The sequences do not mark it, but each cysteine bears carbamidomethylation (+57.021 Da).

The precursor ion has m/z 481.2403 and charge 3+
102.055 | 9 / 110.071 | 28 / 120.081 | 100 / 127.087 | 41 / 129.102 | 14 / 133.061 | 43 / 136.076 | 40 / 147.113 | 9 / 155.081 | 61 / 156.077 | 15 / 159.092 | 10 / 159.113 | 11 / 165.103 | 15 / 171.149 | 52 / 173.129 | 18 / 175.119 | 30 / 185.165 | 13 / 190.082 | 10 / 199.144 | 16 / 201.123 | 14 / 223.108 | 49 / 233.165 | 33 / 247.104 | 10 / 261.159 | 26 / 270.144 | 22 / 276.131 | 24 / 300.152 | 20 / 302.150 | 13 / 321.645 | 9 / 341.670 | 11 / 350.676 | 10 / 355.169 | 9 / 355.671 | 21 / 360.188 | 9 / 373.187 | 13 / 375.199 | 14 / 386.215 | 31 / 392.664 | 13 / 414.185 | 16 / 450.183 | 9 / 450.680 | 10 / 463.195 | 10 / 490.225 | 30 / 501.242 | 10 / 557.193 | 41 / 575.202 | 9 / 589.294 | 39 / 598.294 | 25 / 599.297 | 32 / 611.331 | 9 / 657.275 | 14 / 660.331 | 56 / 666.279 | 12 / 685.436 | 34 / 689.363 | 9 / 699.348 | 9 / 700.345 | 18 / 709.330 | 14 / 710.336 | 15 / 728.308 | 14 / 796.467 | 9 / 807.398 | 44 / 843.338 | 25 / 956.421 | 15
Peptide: VVTSVIDAGHSYGH
Match confidence: high, 90%
Theoretical neutral mass: 1440.6997 Da; Precursor mass error: -0.5 ppm; Explained intensity: 16%; Backbone bonds with an ion: 7 of 13; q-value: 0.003; Protein match: Arginine--tRNA ligase (argS, P9WFW5)
Peak identities: 110.071 imm H; 136.076 imm Y; 156.077 y1; 171.149 a2; 199.144 b2; 463.195 y4; 657.275 y6; 728.308 y7; 843.338 y8; 956.421 y9

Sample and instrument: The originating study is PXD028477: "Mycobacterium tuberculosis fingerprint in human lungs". The study covers Homo sapiens and Mycobacterium tuberculosis H37Rv. Sample conditions: material: exhaled breath condensate; extract: total protein, trypsin digest. The proteins had been digested by trypsin. Spectra were acquired on Q Exactive HF-X.